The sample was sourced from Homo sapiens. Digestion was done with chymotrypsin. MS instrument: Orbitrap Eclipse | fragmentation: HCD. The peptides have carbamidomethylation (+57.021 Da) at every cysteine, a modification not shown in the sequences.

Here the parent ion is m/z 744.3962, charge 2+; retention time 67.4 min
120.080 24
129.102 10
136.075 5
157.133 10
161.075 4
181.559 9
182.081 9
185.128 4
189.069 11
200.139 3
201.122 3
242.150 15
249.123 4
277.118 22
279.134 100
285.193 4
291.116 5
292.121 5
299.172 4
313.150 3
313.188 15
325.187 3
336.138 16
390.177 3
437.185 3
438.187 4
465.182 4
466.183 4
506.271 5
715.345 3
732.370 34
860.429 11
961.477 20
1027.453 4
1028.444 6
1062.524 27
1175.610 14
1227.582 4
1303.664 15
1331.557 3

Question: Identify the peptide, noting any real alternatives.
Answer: AIGALTTQPESPRF
Chance of being right: 0.99

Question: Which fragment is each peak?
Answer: y4 = 506.271, y6 = 732.370, y7 = 860.429, y8 = 961.477, y9 = 1062.524, y10 = 1175.610, y12 = 1303.664, b2 = 185.128, b3 = 242.150, b4 = 313.188, y6-NH3 = 715.345, a2 = 157.133, a4 = 285.193, Imm-F = 120.080